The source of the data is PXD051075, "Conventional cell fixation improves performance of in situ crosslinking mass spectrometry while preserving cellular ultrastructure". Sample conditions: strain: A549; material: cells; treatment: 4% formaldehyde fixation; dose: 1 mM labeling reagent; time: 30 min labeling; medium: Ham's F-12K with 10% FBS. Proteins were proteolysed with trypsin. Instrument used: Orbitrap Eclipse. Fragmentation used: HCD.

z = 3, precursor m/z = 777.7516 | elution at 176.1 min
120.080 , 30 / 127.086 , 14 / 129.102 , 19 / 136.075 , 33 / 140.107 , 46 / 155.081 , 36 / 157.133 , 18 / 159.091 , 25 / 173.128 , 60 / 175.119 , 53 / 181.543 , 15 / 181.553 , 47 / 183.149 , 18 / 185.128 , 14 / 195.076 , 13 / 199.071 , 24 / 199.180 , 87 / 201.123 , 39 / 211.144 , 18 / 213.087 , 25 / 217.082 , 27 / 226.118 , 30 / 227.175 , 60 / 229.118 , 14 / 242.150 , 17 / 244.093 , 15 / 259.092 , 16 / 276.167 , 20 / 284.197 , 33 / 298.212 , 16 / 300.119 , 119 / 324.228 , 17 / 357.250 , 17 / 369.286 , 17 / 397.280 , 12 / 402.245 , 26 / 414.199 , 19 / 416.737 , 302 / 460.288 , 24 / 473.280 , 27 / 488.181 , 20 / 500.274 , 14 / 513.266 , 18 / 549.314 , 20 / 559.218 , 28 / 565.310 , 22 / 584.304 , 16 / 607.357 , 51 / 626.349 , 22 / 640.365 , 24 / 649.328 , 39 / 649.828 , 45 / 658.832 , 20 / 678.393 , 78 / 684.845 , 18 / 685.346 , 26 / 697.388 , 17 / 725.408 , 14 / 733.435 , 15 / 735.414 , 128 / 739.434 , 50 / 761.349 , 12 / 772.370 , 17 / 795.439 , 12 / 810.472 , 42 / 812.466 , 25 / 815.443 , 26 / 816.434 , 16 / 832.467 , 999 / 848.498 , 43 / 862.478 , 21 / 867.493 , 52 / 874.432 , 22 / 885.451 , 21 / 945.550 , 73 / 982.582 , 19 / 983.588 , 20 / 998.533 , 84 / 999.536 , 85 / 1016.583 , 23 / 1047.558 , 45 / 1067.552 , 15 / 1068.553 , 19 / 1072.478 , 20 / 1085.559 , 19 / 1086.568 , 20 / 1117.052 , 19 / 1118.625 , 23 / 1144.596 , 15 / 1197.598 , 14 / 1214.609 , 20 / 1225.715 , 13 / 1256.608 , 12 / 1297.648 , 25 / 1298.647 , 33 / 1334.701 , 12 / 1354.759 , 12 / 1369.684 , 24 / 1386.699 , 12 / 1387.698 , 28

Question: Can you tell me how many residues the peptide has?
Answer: Peptide length = 22 residues.

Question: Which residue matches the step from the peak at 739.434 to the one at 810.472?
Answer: It works out to 71.038, which fits alanine (A) (residue mass 71.037).

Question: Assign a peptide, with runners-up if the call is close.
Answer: IIGLDQVAGMSETALPGAFK(prop)TR
How sure: high

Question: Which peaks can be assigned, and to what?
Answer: y1 at 175.119, y2 at 276.167, y3 at 460.288, y4 at 607.357, y5 at 678.393, y6 at 735.414, y7 at 832.467, y7²⁺ at 416.737, y8 at 945.550, y8²⁺ at 473.280, y9 at 1016.583, b2 at 227.175, b3 at 284.197, b4 at 397.280, b6 at 640.365, b7 at 739.434, b8 at 810.472, b9 at 867.493, b10 at 998.533, b11 at 1085.559, b12 at 1214.609, b14 at 1386.699, y7-NH3 at 815.443, b11-H2O at 1067.552, b13-H2O at 1297.648, a2 at 199.180, a4 at 369.286, int(PG-CO) at 127.086, int(PG) at 155.081, int(AL-CO) at 157.133, int(LP-CO) at 183.149, int(AL) at 185.128, int(SE-H2O) at 199.071, int(LD-CO) at 201.123, int(LP) at 211.144, int(SE) at 217.082, int(PGA) at 226.118, int(LD) at 229.118, int(DQ) at 244.093, int(GLDQ) at 414.199, imm F at 120.080, b10+i at 999.536, b11-H2O+i at 1068.553, b11+i at 1086.568, b13-H2O+i at 1298.647

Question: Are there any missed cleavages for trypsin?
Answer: Zero.

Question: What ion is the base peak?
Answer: m/z 832.467 is y7: the last 7 residues (PGAFKTR), charge 1+.

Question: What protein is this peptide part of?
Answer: Myosin-9 (MYH9, P35579, Homo sapiens), residues 618 to 639.